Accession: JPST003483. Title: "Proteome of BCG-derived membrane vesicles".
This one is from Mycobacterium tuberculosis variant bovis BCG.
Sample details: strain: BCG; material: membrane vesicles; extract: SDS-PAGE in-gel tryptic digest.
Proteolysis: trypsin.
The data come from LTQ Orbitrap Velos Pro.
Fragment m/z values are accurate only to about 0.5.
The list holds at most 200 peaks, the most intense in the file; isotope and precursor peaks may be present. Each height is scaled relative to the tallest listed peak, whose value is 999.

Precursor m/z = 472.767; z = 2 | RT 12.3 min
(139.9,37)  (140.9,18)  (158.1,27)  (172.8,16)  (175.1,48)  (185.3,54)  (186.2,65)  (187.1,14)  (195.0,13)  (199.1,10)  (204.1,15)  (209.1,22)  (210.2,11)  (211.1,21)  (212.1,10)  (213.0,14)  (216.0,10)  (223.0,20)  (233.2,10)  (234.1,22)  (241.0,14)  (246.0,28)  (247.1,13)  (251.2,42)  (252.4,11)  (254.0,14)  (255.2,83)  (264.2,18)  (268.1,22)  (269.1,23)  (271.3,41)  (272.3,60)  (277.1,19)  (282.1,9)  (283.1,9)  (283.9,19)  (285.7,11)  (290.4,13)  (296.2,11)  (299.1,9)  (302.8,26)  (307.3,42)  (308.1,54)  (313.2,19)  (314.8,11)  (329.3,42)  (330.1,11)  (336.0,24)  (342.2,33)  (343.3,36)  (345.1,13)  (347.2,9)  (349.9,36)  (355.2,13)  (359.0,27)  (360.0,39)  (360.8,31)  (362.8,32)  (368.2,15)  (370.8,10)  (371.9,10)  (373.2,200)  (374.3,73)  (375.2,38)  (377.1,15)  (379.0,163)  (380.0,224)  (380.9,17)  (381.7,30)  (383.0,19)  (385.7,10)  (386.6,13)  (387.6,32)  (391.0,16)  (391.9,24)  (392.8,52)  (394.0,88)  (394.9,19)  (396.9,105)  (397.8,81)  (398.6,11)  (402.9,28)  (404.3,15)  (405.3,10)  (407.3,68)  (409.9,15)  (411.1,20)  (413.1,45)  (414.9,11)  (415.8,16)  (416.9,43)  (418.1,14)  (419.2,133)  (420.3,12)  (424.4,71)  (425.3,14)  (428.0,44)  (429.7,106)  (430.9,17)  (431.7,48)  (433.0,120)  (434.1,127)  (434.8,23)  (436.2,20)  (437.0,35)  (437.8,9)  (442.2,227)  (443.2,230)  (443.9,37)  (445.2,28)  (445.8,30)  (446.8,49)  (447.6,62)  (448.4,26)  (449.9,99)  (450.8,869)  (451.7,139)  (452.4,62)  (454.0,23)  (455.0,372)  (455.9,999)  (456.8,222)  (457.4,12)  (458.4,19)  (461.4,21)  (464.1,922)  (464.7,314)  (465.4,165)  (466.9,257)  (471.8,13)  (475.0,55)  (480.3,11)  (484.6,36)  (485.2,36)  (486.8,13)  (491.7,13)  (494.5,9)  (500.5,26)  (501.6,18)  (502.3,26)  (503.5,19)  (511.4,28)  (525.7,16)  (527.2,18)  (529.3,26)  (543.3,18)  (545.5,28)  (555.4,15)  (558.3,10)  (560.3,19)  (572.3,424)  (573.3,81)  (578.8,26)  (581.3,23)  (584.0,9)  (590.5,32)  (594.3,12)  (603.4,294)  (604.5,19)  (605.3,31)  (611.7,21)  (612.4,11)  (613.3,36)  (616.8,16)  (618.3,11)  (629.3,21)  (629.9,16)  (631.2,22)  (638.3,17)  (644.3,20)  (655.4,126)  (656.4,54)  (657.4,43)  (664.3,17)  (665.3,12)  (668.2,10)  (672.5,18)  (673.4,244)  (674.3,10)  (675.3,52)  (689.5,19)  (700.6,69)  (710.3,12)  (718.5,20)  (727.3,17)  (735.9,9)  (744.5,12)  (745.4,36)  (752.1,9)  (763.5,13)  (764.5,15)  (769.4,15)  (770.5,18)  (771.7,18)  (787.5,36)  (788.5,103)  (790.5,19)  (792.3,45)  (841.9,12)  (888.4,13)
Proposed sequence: [Carbamidomethyl]-KRTETPR [45%]; alternatively K[Carbamidomethyl]RTETPR [40%]
The peaks do not settle the modification site.
Measured neutral mass: 943.519 Da
Fragment matches under the best match: 175.1 = y1 | 186.2 = b1 | 255.2 = y2-NH3 | 272.3 = y2 | 342.2 = b2 | 373.2 = y3 | 374.3 = y3 isotope | 443.2 = b3 | 464.1 = p-H2O^2+ | 464.7 = p-NH3^2+ | 485.2 = y4-NH3 | 502.3 = y4 | 572.3 = b4 | 573.3 = b4 isotope | 603.4 = y5 | 604.5 = y5 isotope | 655.4 = b5-H2O | 673.4 = b5 | 674.3 = b5 isotope